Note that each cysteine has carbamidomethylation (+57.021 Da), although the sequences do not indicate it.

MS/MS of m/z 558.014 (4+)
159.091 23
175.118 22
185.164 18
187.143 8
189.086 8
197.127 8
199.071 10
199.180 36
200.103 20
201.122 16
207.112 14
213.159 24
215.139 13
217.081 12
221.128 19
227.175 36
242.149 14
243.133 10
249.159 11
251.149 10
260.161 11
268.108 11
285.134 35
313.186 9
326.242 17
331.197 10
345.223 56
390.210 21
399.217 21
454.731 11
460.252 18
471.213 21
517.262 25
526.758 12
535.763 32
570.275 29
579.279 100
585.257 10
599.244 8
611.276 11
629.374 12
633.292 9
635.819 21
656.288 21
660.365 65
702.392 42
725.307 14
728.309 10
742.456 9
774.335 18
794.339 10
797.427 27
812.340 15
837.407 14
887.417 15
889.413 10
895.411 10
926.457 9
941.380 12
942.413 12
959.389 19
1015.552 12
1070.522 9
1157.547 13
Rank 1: FHWGGASSEISGSEHTVDGIR, secure, 99%
Calculated monoisotopic mass: 2228.0247 Da; Intensity explained: 58%; Bond coverage: 13 of 20; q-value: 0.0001; Source protein: Carbonic anhydrase 6 (CA6, P23280); Measured neutral mass: 2228.027 Da; Cleavage: one end was not made by the enzyme; Stretches of unproven order: F1-H2, S7-E9, G12-S13, T16-V17, G19-I20
Peak identities: 159.091 imm W, 175.118 y1, 189.086 SE-28 internal, 199.071 SE-18 internal, 201.122 IS internal, 215.139 EI-28 internal, 217.081 SE internal, 243.133 EI internal, 285.134 b2, 345.223 y3, 390.210 y7-18(2+), 399.217 y7(2+), 454.731 y8-18(2+), 460.252 y4, 471.213 b3, 526.758 y10-18(2+), 535.763 y10(2+), 570.275 y11-18(2+), 579.279 y11(2+), 585.257 b5, 635.819 y12(2+), 656.288 b6, 660.365 y6, 725.307 b7-18, 797.427 y7, 812.340 b8-18, 926.457 y8, 941.380 b9-18, 959.389 b9, 1070.522 y10, 1157.547 y11

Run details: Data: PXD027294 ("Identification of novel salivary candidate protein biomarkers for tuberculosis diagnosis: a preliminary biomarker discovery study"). The sample was taken from Homo sapiens. Salivary proteins methanol/chloroform precipitated, FASP trypsin digestion, C18 desalting; nanoLC C18 (60 min 6-40% acetonitrile gradient) on Q Exactive Orbitrap, top-10 data-dependent acquisition, positive mode. Sample conditions: material: saliva. Digestion enzyme: trypsin. Fragmentation by HCD; spectra measured on Q Exactive.